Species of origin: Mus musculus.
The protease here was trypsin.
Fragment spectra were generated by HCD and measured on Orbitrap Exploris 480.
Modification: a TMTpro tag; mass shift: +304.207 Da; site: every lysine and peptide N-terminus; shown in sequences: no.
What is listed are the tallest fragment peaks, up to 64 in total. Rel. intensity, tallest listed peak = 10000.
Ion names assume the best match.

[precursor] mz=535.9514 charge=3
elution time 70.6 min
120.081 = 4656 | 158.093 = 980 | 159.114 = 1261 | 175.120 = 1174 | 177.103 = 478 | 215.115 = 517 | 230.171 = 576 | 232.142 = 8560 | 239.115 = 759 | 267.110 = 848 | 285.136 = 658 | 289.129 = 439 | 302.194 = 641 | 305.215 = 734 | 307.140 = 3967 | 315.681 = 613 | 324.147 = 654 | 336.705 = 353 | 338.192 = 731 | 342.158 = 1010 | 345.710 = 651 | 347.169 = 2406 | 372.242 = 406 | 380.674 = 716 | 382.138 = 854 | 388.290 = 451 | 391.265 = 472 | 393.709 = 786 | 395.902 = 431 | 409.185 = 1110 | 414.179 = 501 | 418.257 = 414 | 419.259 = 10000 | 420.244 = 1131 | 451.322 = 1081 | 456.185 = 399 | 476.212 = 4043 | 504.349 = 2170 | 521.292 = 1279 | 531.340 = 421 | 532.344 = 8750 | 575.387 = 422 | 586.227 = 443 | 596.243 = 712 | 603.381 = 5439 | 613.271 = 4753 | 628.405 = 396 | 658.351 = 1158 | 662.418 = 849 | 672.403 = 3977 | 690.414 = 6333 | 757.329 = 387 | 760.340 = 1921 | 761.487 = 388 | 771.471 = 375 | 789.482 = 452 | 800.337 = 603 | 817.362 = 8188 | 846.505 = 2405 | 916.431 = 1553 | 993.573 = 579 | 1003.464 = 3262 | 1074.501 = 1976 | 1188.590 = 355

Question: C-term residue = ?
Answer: That is arginine (R).

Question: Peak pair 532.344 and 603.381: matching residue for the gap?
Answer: The spacing comes out at 71.037. That corresponds to alanine (A), residue mass 71.037.

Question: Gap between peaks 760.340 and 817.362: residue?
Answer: The match is glycine (G): gap 57.022, residue mass 57.021.

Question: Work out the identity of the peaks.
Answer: 120.081 imm F, 158.093 y1-NH3, 175.120 y1, 215.115 y2-NH3, 232.142 y2, 239.115 int. HE-CO, 267.110 int. HE, 285.136 int. FH, 305.215 cleaved tag, 307.140 y5++, 342.158 int. GFH, 347.169 y3, 380.674 y6++, 382.138 int. HED, 391.265 a1, 409.185 y7++, 414.179 int. FHE, 419.259 b1, 476.212 y4, 504.349 a2, 532.344 b2, 575.387 a3, 596.243 y5-NH3, 603.381 b3, 613.271 y5, 662.418 a4, 672.403 b4-H2O, 690.414 b4, 760.340 y6, 761.487 a5, 771.471 b5-H2O, 789.482 b5, 800.337 y7-NH3, 817.362 y7, 846.505 b6, 916.431 y8, 993.573 b7, 1003.464 y9, 1074.501 y10

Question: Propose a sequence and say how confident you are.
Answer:
* NIASVGFHEDGR (prob. 99%)